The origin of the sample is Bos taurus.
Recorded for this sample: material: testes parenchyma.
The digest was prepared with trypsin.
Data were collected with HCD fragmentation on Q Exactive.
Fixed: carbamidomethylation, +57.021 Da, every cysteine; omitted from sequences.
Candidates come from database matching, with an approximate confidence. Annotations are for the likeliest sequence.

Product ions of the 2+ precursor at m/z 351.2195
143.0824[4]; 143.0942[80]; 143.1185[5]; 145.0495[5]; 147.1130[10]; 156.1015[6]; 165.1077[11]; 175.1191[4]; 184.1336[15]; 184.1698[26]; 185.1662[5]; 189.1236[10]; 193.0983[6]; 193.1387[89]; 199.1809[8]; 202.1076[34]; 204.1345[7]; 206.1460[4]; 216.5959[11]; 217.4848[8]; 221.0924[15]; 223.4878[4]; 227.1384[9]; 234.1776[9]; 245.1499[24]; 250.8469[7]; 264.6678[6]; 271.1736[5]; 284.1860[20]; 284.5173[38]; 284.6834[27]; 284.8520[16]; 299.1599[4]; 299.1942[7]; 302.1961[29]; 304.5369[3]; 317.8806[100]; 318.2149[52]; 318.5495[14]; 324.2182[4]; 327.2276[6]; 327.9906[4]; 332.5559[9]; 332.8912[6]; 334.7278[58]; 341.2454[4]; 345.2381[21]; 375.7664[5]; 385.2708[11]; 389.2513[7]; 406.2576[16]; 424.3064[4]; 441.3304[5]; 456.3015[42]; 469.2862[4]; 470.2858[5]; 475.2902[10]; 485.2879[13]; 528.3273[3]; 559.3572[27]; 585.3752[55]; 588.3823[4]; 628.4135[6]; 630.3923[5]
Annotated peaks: 175.1191 (y1) | 389.2513 (y3) | 559.3572 (y5) | 630.3923 (y6) | 143.0824 (b2) | 271.1736 (y2-NH3)
Match: AAGLTLR
Match confidence: fairly confident
Molecular formula: C30H56N10O9 | Mass error: +1.8 ppm | Intensity explained: 5% | Cleavages seen: 4 of 6 | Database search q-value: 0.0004 | Organism: Bos taurus | Order taken from the database: G3-L4, T5-L6